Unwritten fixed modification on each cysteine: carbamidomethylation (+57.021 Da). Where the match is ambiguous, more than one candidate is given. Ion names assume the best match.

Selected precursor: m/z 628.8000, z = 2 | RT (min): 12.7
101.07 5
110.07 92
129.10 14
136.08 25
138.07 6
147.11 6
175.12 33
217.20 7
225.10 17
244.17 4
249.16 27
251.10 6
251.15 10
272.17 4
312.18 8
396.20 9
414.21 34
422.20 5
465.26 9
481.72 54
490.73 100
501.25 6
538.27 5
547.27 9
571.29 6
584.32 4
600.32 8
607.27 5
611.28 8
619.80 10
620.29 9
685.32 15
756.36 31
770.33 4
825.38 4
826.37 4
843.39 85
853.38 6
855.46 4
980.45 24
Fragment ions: [(110.07, "H immonium"), (136.08, "Y immonium"), (175.12, "y(1)"), (225.10, "int. HS"), (249.16, "a(2)"), (251.15, "int. LH"), (312.18, "y(2)"), (396.20, "b(3)-H2O"), (414.21, "b(3)"), (422.20, "y(7)^2"), (481.72, "y(8)-H2O^2"), (490.73, "y(8)^2"), (501.25, "b(4)"), (538.27, "y(9)-H2O^2"), (547.27, "y(9)^2"), (619.80, "precursor-H2O^2"), (620.29, "precursor-NH3^2"), (685.32, "y(5)"), (756.36, "y(6)"), (825.38, "y(7)-H2O"), (826.37, "y(7)-NH3"), (843.39, "y(7)"), (980.45, "y(8)")]
Proposed sequence: YLHSANCVHR
Probability: 0.99
PTMs: only the fixed ones
Elemental formula: C53H81N19O15S
Theoretical neutral mass: 1255.5880 Da
Matched intensity: 85%
Bonds covered: 7 of 9
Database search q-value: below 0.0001
Protein match: Mitogen-activated protein kinase (QR46_1372, A0A132NX52)
Location: 169-178
Species: Giardia duodenalis
Neutral mass: 1255.585 Da
Residues the ladder does not order: N6-V8

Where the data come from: This sample is of Giardia duodenalis assemblage B origin. Conditions of this sample: strain: WBC6; material: trophozoites; genotype: wild type (untransfected); medium: modified TYI-S-33. Protein digestion was performed with trypsin. MS/MS on Q Exactive HF, fragmentation by HCD.